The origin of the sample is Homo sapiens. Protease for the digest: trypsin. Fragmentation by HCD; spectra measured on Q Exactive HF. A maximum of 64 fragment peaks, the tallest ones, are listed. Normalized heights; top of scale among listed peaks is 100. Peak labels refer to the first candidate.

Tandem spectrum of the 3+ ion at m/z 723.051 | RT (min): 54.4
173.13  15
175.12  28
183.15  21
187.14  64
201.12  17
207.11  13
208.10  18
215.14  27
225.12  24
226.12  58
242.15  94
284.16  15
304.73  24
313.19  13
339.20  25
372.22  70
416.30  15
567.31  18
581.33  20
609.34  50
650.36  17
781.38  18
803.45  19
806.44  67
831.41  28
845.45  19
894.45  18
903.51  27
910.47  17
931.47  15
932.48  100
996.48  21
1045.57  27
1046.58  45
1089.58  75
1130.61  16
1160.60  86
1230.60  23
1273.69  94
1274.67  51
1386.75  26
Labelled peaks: y1 +R = 175.12, y3 +KI = 416.30, y7 = 845.45, y8 +S = 932.48, y9 +I = 1045.57, y10 +D = 1160.60, y11 +L = 1273.69, y12 +I = 1386.75, y14++ +PQ = 806.44, b2 +LQ = 242.15, b3 +A = 313.19, b7 = 781.38, b2-NH3 = 225.12, b17-H2O++ = 931.47, internal IS-CO = 173.13, internal IS = 201.12, internal PQ = 226.12, internal PQI = 339.20, internal PQILD = 567.31
Top candidate: LQAQDPQILDISADQDKIR
Match probability: 99%
Modified residues: none; Theoretical neutral mass: 2166.1281 Da; Bond coverage: 11 of 18; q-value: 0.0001; Protein match: Dynein axonemal heavy chain 6 (DNAH6, Q9C0G6); Observed mass: 2166.131 Da